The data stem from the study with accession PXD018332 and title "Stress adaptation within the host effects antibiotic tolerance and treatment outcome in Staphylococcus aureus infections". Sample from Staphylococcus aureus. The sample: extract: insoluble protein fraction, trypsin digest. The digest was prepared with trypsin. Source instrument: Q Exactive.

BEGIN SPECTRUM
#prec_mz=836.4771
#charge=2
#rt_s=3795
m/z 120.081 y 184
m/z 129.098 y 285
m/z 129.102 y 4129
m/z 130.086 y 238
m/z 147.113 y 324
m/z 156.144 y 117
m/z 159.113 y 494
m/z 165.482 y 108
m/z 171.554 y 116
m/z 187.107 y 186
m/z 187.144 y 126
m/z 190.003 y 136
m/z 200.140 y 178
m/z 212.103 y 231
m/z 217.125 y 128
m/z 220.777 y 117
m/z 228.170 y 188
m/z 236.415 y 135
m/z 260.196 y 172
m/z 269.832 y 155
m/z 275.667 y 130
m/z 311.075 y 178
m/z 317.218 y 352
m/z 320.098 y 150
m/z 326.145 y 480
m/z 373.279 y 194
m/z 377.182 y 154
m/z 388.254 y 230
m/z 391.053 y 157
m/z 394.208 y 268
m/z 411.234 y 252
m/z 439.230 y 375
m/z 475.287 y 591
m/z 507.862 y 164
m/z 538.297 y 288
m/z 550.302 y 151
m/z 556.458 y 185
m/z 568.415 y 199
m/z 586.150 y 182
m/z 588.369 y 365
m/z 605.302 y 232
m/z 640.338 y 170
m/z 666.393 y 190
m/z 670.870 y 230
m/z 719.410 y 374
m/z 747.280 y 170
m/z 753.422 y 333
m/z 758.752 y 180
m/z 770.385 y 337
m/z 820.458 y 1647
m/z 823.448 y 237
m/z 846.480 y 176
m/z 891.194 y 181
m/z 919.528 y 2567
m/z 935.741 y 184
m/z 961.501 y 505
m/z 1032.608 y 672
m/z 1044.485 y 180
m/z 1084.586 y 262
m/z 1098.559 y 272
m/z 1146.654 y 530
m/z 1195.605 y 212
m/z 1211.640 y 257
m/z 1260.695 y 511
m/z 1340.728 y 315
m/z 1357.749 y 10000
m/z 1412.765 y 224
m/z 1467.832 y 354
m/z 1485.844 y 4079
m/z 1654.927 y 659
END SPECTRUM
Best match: SVKPNNIVTMLSAGIK, 99%
Modified residues: none | Formula: C73H130N20O22S | Theoretical neutral mass: 1670.9389 Da | Share of listed intensity explained: 79% | Source protein: Probable malate:quinone oxidoreductase 1 (mqo1, P65421) | Protein positions: 338-353 | Species: Staphylococcus aureus | Precursor neutral mass: 1670.940 Da | Order taken from the database: S1-V2
Ion assignments:
y1-H2O+: 129.102
y1-NH3+: 130.086
y1+: 147.113
a2+: 159.113
b2+: 187.107
int PN: 212.103
int VK: 228.170
y2+: 260.196
y3+: 317.218
int PNN: 326.145
y4+: 388.254
int PNNI: 439.230
y5+: 475.287
int PNNIV: 538.297
y6+: 588.369
b6+: 640.338
y13-NH3++: 670.870
y7+: 719.410
b7+: 753.422
y8+: 820.458
y9+: 919.528
y10+: 1032.608
b10+: 1084.586
y11+: 1146.654
y12+: 1260.695
y13-NH3+: 1340.728
y13+: 1357.749
b14+: 1412.765
y14-H2O+: 1467.832
y14+: 1485.844